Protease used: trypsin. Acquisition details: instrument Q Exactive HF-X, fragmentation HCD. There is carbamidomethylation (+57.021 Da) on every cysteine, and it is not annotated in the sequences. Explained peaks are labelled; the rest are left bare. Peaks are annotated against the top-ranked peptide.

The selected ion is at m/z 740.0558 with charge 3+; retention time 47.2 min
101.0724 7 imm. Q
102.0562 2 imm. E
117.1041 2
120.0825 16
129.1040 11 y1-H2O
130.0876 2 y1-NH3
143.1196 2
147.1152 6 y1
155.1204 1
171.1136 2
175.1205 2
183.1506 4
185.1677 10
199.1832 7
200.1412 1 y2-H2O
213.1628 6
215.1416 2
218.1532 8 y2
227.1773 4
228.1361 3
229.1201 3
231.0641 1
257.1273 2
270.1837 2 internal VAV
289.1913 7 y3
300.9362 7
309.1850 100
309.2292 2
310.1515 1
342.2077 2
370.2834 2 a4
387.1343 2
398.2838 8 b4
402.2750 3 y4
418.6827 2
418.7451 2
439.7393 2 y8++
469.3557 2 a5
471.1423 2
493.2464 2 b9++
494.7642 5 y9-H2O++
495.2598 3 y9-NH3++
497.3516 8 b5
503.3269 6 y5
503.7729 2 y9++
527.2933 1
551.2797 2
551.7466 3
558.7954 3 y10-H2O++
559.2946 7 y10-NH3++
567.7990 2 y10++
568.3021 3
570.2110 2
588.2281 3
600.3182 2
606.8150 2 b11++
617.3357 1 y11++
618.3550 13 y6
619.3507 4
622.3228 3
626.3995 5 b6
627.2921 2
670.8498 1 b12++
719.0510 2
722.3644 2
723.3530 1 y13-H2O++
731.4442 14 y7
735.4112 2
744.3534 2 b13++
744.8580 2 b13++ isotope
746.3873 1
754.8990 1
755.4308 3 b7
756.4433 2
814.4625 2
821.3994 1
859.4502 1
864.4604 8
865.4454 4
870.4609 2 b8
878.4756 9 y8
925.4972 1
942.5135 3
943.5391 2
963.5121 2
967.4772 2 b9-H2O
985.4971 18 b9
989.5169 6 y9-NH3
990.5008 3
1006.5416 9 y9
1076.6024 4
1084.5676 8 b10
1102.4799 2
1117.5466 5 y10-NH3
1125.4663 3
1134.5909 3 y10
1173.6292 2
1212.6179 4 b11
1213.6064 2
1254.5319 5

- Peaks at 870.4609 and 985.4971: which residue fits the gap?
  The gap comes to 115.0362. The residue that fits is aspartate (D), residue mass 115.0269.

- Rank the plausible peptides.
  KVAVVEEN[Deamidated]DVQQM[Oxidation]IDTLAAK
How sure: near certain

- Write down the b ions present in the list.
  b4, b5, b6, b7, b8, b9, b10, b11, b12 and b13.

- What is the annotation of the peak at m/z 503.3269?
  You are looking at y5 at m/z 503.3269, which corresponds to the last 5 residues (TLAAK), charge 1+.

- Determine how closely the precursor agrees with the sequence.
  From the calculated m/z, 740.0472, an error of +11.6 ppm follows.